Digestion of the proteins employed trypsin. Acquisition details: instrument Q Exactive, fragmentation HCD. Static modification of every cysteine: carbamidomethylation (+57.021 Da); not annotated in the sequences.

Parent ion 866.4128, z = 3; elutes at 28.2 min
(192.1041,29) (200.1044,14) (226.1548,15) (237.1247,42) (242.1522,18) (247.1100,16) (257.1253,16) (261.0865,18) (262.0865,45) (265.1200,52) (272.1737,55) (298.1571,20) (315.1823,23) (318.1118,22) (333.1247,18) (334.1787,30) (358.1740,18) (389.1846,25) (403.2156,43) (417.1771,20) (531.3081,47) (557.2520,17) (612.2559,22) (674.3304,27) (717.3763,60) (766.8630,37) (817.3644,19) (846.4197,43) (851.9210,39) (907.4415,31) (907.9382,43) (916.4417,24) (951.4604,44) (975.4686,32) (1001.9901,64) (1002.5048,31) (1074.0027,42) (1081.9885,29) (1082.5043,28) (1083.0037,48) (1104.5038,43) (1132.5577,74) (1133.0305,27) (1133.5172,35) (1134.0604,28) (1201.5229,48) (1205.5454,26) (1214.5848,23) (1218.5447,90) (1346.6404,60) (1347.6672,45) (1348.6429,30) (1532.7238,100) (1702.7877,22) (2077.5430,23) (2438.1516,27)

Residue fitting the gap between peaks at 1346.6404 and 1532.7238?
The observed gap, 186.0834, agrees with the residue mass of tryptophan (W), 186.0793.

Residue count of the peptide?
A total of 22 residues.

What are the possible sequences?
GIYTCTAQGIWKNEEEGEKMPR - confident, 99%

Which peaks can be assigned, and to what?
272.17 [y2], 403.22 [y3], 531.31 [y4], 717.38 [y6], 846.42 [y7], 975.47 [y8], 1104.50 [y9], 1218.54 [y10], 1346.64 [y11], 1532.72 [y12], 766.86 [y12^2], 851.92 [y14^2], 951.46 [y16^2], 1001.99 [y17^2], 1081.99 [y18^2], 334.18 [b3], 1201.52 [y10-17], 907.44 [y15-17^2], 1205.55 [y20-17^2], 200.10 [internal AQ], 237.12 [internal YT-28], 247.11 [internal YT-18], 257.13 [internal AQG], 262.09 [internal TC], 265.12 [internal YT], 315.18 [internal WK], 333.12 [internal CTA], 358.17 [internal TAQG], 389.18 [internal EKM], 907.94 [y15-17^2+i]